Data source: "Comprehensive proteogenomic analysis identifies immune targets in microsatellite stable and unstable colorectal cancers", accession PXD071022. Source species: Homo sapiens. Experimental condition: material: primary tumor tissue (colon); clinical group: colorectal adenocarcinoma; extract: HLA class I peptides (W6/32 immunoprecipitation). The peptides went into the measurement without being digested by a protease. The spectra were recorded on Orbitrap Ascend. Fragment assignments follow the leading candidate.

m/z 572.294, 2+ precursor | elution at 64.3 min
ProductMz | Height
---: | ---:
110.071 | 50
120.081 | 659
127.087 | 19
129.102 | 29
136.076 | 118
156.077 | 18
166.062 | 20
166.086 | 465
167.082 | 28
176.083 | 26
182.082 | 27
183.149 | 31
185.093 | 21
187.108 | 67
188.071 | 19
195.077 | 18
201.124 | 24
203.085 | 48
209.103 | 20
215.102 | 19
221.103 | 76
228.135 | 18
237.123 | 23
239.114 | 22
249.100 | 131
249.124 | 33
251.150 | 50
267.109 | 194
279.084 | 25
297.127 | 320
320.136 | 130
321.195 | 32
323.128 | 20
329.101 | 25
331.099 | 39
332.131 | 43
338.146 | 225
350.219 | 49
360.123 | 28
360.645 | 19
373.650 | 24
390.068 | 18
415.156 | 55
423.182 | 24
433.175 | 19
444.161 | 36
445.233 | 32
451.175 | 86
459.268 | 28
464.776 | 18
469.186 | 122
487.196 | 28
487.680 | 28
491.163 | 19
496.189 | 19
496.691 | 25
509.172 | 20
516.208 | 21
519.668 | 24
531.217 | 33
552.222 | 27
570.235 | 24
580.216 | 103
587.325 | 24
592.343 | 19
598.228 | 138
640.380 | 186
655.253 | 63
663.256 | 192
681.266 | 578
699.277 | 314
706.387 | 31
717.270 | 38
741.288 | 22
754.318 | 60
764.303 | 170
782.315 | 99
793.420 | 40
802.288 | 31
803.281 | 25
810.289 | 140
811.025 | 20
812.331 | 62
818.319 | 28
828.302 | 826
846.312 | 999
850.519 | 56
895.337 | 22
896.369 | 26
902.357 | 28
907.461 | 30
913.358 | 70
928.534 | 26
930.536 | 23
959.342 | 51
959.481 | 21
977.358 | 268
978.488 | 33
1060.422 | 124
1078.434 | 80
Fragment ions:
y1	166.086
y2	237.123
b2	251.150
b3	350.219
b5	592.343
b6	706.387
b7	793.420
b8	907.461
b9	978.488
b8-H2O^2	445.233
immonium H	110.071
immonium F	120.081
Candidates, best first:
1. LHVIENSNAF | 99%
Modified residues: none
Chemical formula: C51H78N14O16
Theoretical neutral mass: 1142.5720 Da
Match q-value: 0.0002
Species: Homo sapiens
Order not fixed by the main ion series: L1-H2, I4-E5
Probable co-eluting peptide: EHAMETM(ox)MF (2+), giving b2 267.109, y2 297.127, b3 338.146, y3 444.161, b4 469.186, b5 598.228, b6 699.277, b7 846.312, b8 977.358